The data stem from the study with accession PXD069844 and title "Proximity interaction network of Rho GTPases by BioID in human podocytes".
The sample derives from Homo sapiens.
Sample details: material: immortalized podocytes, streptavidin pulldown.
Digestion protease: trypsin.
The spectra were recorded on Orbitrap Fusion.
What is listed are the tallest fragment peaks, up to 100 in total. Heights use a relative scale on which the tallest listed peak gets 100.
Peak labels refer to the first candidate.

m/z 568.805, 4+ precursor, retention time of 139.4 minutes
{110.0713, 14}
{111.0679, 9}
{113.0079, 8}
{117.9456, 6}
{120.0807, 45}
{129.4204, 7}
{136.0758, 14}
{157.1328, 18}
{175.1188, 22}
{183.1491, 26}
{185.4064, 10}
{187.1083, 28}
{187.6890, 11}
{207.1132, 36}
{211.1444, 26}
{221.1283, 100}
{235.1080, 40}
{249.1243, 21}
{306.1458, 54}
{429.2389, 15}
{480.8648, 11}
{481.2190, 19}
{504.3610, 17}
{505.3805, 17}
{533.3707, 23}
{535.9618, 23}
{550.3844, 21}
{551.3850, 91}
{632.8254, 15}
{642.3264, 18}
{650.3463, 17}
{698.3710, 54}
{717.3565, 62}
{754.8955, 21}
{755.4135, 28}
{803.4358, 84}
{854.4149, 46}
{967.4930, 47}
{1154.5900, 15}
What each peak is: 110.0713 [H immonium] | 120.0807 [F immonium] | 175.1188 [y1] | 183.1491 [internal-IP-CO] | 207.1132 [internal-FS-CO] | 211.1444 [internal-IP] | 221.1283 [a2] | 235.1080 [internal-FS] | 249.1243 [b2] | 306.1458 [internal-SFA] | 429.2389 [internal-IEK(cm)] | 535.9618 [y13^3] | 632.8254 [y10-H2O^2] | 642.3264 [y5-H2O] | 698.3710 [y11^2] | 717.3565 [y6] | 754.8955 [y12^2] | 803.4358 [y13^2] | 854.4149 [y7] | 967.4930 [y8]
Assignment: TFSFAIPLIEK(cm)LHGELQDR (speculative)